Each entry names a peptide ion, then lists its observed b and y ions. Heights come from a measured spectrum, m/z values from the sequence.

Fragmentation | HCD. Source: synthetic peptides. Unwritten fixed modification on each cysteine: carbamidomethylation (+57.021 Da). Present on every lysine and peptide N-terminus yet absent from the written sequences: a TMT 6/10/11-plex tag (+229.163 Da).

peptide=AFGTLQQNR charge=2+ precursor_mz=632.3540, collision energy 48
[175.119,100] = y1
[273.143,7] = y4²⁺
[289.162,13] = y2
[301.207,68] = b1
[417.220,13] = y3
[448.276,27] = b2
[505.297,47] = b3
[545.279,9] = y4
[606.345,86] = b4
[658.363,14] = y5
[719.429,18] = b5
[816.432,9] = y7
[847.488,6] = b6
[963.501,7] = y8

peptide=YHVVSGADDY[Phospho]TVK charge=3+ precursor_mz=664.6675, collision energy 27
[265.650,3] = b2²⁺
[315.184,19] = b3²⁺
[364.718,25] = b4²⁺
[376.276,100] = y1
[408.234,13] = b5²⁺
[410.214,3] = y4²⁺
[436.745,24] = b6²⁺
[467.728,16] = y5²⁺
[472.264,27] = b7²⁺
[475.344,59] = y2
[525.241,24] = y6²⁺
[529.777,43] = b8²⁺
[530.292,41] = b2
[560.760,11] = y7²⁺
[576.392,62] = y3
[587.291,53] = b9²⁺
[589.271,10] = y8²⁺
[629.361,28] = b3
[632.787,41] = y9²⁺
[682.321,8] = y10²⁺
[708.805,61] = b10²⁺
[728.429,44] = b4
[759.329,34] = b11²⁺
[808.863,6] = b12²⁺
[815.461,12] = b5
[819.422,26] = y4
[872.483,4] = b6
[934.448,21] = y5
[943.520,15] = b7
[1049.475,21] = y6
[1058.547,9] = b8
[1173.574,4] = b9
[1177.534,5] = y8
[1264.566,10] = y9

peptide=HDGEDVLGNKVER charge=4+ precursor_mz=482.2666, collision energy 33
[175.119,16] = y1
[184.118,6] = b1²⁺
[241.632,18] = b2²⁺
[270.142,28] = b3²⁺
[304.162,3] = y2
[334.664,19] = b4²⁺
[367.229,15] = b1
[380.748,2] = y4²⁺
[392.177,77] = b5²⁺
[403.230,1] = y3
[437.769,7] = y5²⁺
[441.711,6] = b6²⁺
[466.280,96] = y6²⁺
[482.256,23] = b2
[522.822,100] = y7²⁺
[539.278,8] = b3
[572.356,31] = y8²⁺
[629.869,35] = y9²⁺
[668.320,9] = b4
[694.391,7] = y10²⁺
[722.901,6] = y11²⁺
[783.347,34] = b5
[882.415,7] = b6

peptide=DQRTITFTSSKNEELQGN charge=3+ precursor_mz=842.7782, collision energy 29
[133.061,26] = y1
[190.082,13] = y2
[315.182,10] = b3²⁺
[318.141,16] = y3
[345.197,100] = b1
[365.706,7] = b4²⁺
[422.248,6] = b5²⁺
[431.225,4] = y4
[472.772,10] = b6²⁺
[473.256,6] = b2
[546.306,8] = b7²⁺
[596.830,11] = b8²⁺
[629.357,2] = b3
[640.346,6] = b9²⁺
[683.862,4] = b10²⁺
[730.405,3] = b4
[842.423,33] = y13²⁺
[862.491,12] = b11²⁺
[919.512,10] = b12²⁺
[944.536,2] = b6
[984.034,16] = b13²⁺
[1027.539,7] = y16²⁺
[1048.555,31] = b14²⁺
[1091.605,25] = b7
[1105.097,15] = b15²⁺
[1160.611,4] = y8
[1169.126,9] = b16²⁺
[1192.652,2] = b8
[1247.643,2] = y9

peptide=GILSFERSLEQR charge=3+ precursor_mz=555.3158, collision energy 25
[175.119,10] = y1
[287.192,2] = b1
[303.178,66] = y2
[316.672,1] = y5²⁺
[394.722,13] = y6²⁺
[400.276,4] = b2
[513.360,5] = b3
[516.806,6] = b7²⁺
[560.322,2] = b8²⁺
[576.294,1] = y9²⁺
[600.392,8] = b4
[616.864,6] = b9²⁺
[632.336,7] = y5
[632.836,2] = y10²⁺
[681.385,100] = b10²⁺
[689.378,1] = y11²⁺
[745.414,16] = b11²⁺
[876.503,6] = b6

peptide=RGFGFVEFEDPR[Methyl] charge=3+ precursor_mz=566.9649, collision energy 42
[189.135,31] = y1
[286.187,100] = y2
[324.195,4] = b4²⁺
[386.271,2] = b1
[397.729,9] = b5²⁺
[447.263,6] = b6²⁺
[511.785,19] = b7²⁺
[585.319,3] = b8²⁺
[647.383,3] = b4
[649.840,2] = b9²⁺
[707.354,3] = b10²⁺
[794.451,6] = b5
[893.519,2] = b6
[1022.562,5] = b7
[1256.595,1] = y10

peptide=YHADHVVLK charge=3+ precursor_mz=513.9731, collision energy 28
[358.682,7] = b4²⁺
[376.276,26] = y1
[393.234,1] = b1
[412.781,11] = y5²⁺
[427.211,100] = b5²⁺
[476.746,54] = b6²⁺
[489.360,44] = y2
[505.813,1] = y7²⁺
[526.280,26] = b7²⁺
[530.292,3] = b2
[574.343,1] = y8²⁺
[582.822,6] = b8²⁺
[588.428,80] = y3
[601.330,5] = b3
[687.497,15] = y4
[716.357,19] = b4
[853.415,5] = b5

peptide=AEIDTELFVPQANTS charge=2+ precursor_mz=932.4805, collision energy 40
[106.050,1] = y1
[207.098,5] = y2
[301.207,11] = b1
[430.250,36] = b2
[543.334,18] = b3
[617.289,11] = y6
[658.361,57] = b4
[759.409,22] = b5
[888.451,100] = b6
[1001.535,58] = b7
[1148.604,20] = b8
[1247.672,3] = b9

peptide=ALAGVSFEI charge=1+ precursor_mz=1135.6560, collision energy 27
[261.145,1] = y2
[301.207,17] = b1
[408.213,1] = y3
[414.291,37] = b2
[485.328,50] = b3
[542.350,39] = b4
[641.418,100] = b5
[722.372,3] = y7
[728.450,47] = b6
[835.456,5] = y8
[875.519,30] = b7
[1004.561,71] = b8

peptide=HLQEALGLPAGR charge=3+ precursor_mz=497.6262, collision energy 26
[175.119,1] = y1
[200.619,15] = y4²⁺
[257.161,2] = y5²⁺
[303.178,3] = y3
[304.690,25] = b3²⁺
[342.214,2] = y7²⁺
[367.229,9] = b1
[369.211,68] = b4²⁺
[400.230,68] = y4
[404.729,100] = b5²⁺
[461.271,10] = b6²⁺
[480.313,13] = b2
[489.782,39] = b7²⁺
[513.314,10] = y5
[546.324,1] = b8²⁺
[570.336,76] = y6
[608.372,6] = b3
[683.420,28] = y7
[737.414,6] = b4
[754.457,12] = y8
[808.451,20] = b5
[883.500,10] = y9
[921.536,2] = b6
[978.557,12] = b7
[1091.641,3] = b8